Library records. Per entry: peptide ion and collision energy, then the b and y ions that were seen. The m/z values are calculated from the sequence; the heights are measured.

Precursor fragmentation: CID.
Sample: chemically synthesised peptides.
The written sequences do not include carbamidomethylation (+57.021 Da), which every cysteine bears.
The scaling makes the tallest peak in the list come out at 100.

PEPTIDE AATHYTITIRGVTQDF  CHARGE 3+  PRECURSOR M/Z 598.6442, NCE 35
244.1292 = 1 b3+
281.1132 = 7 y2+
323.1532 = 1 b6++
379.6952 = 1 b7++
381.1881 = 1 b4+
409.1718 = 3 y3+
411.7089 = 3 y7++
430.2191 = 1 b8++
468.2509 = 1 y8++
486.7611 = 1 b9++
510.2195 = 12 y4+
518.7747 = 1 y9++
544.2514 = 6 b5+
564.8116 = 9 b10++
593.3224 = 1 b11++
609.2878 = 1 y5+
642.8566 = 23 b12++
645.2991 = 1 b6+
666.3093 = 4 y6+
693.3804 = 17 b13++
707.3723 = 1 y12++
757.4097 = 35 b14++
758.3832 = 11 b7+
775.9017 = 4 y13++
814.9232 = 100 b15++
822.4105 = 1 y7+
826.4255 = 1 y14++
859.4308 = 1 b8+
935.4945 = 1 y8+
972.5149 = 1 b9+
1036.5422 = 1 y9+
1128.6160 = 1 b10+
1284.7059 = 1 b12+

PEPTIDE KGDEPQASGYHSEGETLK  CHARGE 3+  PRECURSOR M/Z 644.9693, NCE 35
181.1259 = 1 y3++
186.1237 = 1 b2+
260.1969 = 8 y2+
274.1579 = 1 y5++
301.1506 = 8 b3+
328.1559 = 4 b6++
361.2445 = 14 y3+
363.6745 = 3 b7++
382.1953 = 3 y7++
407.1905 = 2 b8++
430.1932 = 12 b4+
450.7247 = 31 y8++
490.2871 = 3 y4+
517.2329 = 30 b10++
527.2460 = 3 b5+
532.2563 = 11 y9++
547.3086 = 16 y5+
585.7623 = 21 b11++
604.2831 = 25 y11++
629.2784 = 38 b12++
655.3046 = 4 b6+
676.3512 = 16 y6+
693.7997 = 7 b13++
703.8309 = 4 y13++
722.3104 = 7 b14++
726.3417 = 8 b7+
752.3574 = 77 y14++
763.3832 = 54 y7+
786.8317 = 29 b15++
813.3737 = 5 b8+
816.8787 = 26 y15++
837.3555 = 23 b16++
870.3952 = 12 b9+
874.3921 = 46 y16++
893.8976 = 56 b17++
900.4421 = 20 y8+
902.9028 = 100 y17++
1033.4585 = 30 b10+
1063.5055 = 5 y9+
1120.5270 = 7 y10+
1170.5175 = 1 b11+
1207.5590 = 5 y11+
1278.5961 = 3 y12+

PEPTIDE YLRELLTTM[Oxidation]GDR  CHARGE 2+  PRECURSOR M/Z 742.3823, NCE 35
277.1547 = 8 b2+
290.1459 = 5 y2+
347.1674 = 10 y3+
405.1947 = 15 y7++
433.2558 = 40 b3+
445.2607 = 1 b7++
494.2028 = 5 y4+
526.2581 = 3 y9++
562.2984 = 27 b4+
569.3022 = 1 b9++
595.2504 = 48 y5+
604.3086 = 14 y10++
655.3265 = 5 b11++
660.8506 = 9 y11++
675.3824 = 49 b5+
696.2981 = 33 y6+
788.4665 = 57 b6+
809.3822 = 29 y7+
889.5142 = 30 b7+
922.4662 = 29 y8+
990.5618 = 22 b8+
1051.5088 = 40 y9+
1137.5973 = 10 b9+
1194.6188 = 6 b10+
1207.6100 = 1 y10+
1309.6456 = 100 b11+
1320.6940 = 1 y11+

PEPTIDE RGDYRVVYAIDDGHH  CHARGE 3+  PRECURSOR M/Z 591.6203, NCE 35
214.1299 = 1 b2+
233.0957 = 1 y4++
293.1357 = 1 y2+
324.6642 = 1 b5++
329.1568 = 28 b3+
347.1512 = 1 y6++
350.1571 = 5 y3+
374.1985 = 1 b6++
423.7327 = 2 b7++
464.2014 = 3 y8++
465.1841 = 9 y4+
492.2201 = 21 b4+
505.2643 = 3 b8++
513.7356 = 6 y9++
540.7829 = 9 b9++
563.2698 = 5 y10++
580.2110 = 19 y5+
597.3250 = 1 b10++
641.3204 = 1 y11++
648.3212 = 1 b5+
654.8384 = 52 b11++
693.2951 = 4 y6+
712.3519 = 58 b12++
722.8521 = 42 y12++
740.8626 = 6 b13++
747.3896 = 1 b6+
764.3322 = 7 y7+
780.3655 = 1 y13++
809.3920 = 100 b14++
846.4581 = 1 b7+
927.3955 = 4 y8+
1009.5214 = 2 b8+
1026.4640 = 3 y9+
1080.5585 = 1 b9+
1125.5323 = 1 y10+
1193.6426 = 1 b10+
1308.6696 = 1 b11+
1423.6964 = 1 b12+
1480.7179 = 1 b13+

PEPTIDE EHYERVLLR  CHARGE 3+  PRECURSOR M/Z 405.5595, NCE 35
175.1190 = 1 y1+
201.1472 = 1 y3++
215.5897 = 1 b3++
250.6814 = 1 y4++
267.1088 = 8 b2+
288.2030 = 3 y2+
328.7319 = 15 y5++
358.1616 = 1 b5++
430.1721 = 1 b3+
474.7849 = 100 y7++
500.3555 = 3 y4+
520.7798 = 1 b8++
543.3143 = 3 y8++
559.2147 = 1 b4+

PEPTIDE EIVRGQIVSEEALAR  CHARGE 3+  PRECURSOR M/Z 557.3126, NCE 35
175.1190 = 7 y1+
180.1237 = 1 y3++
243.1339 = 2 b2+
246.1561 = 24 y2+
278.1661 = 1 b5++
280.1635 = 1 y5++
342.1954 = 3 b6++
342.2024 = 3 b3+
344.6848 = 2 y6++
359.2401 = 30 y3+
388.2009 = 30 y7++
398.7374 = 11 b7++
430.2773 = 43 y4+
437.7351 = 23 y8++
448.2716 = 21 b8++
491.7876 = 10 b9++
494.2771 = 3 y9++
498.3035 = 2 b4+
559.3198 = 1 y5+
586.8171 = 1 y11++
620.8303 = 11 b11++
656.3488 = 23 b12++
664.8677 = 3 y12++
683.3835 = 3 b6+
688.3624 = 23 y6+
712.8908 = 25 b13++
714.4019 = 22 y13++
748.4094 = 9 b14++
775.3945 = 100 y7+
796.4676 = 12 b7+
874.4629 = 17 y8+
895.5359 = 9 b8+
982.5680 = 2 b9+
987.5469 = 2 y9+
1111.6106 = 1 b10+
1240.6532 = 1 b11+
1311.6903 = 1 b12+

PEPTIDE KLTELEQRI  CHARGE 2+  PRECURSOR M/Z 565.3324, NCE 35
242.1863 = 12 b2+
273.1557 = 1 y4++
288.2030 = 4 y2+
329.6978 = 1 y5++
343.2340 = 4 b3+
394.2191 = 1 y6++
416.2616 = 44 y3+
444.7429 = 2 y7++
472.2766 = 6 b4+
499.7851 = 47 b8++
501.2849 = 1 y8++
545.3042 = 30 y4+
585.3607 = 5 b5+
658.3882 = 34 y5+
714.4033 = 21 b6+
787.4308 = 25 y6+
842.4618 = 3 b7+
888.4785 = 100 y7+
998.5629 = 1 b8+
1001.5626 = 52 y8+

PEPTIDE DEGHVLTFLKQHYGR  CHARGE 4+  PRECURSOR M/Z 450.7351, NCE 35
175.1190 = 7 y1+
178.0924 = 1 y4+++
198.1055 = 2 y3++
220.0822 = 1 b4++
232.1404 = 3 y2+
245.0768 = 7 b2+
263.4769 = 2 y6+++
266.6350 = 1 y4++
301.1716 = 3 y7+++
302.0983 = 3 b3+
326.1585 = 1 b6++
330.6642 = 1 y5++
350.1944 = 8 y8+++
380.8731 = 2 b10+++
383.8770 = 10 y9+++
394.7117 = 12 y6++
395.2037 = 10 y3+
421.5717 = 9 y10+++
451.2538 = 1 y7++
469.2456 = 4 b12+++
500.2808 = 7 y12+++
506.7585 = 1 b9++
519.2879 = 100 y13+++
523.6000 = 4 b13+++
524.7880 = 21 y8++
532.2626 = 5 y4+
538.2256 = 4 b5+
562.3021 = 14 y14+++
570.8060 = 4 b10++
575.3118 = 19 y9++
631.8538 = 7 y10++
651.3097 = 4 b6+
660.3212 = 5 y5+
681.3881 = 8 y11++
703.3647 = 4 b12++
752.3574 = 2 b7+
788.4162 = 1 y6+
813.4072 = 1 b14++
842.9495 = 1 y14++
899.4258 = 1 b8+
901.5002 = 1 y7+
1012.5098 = 1 b9+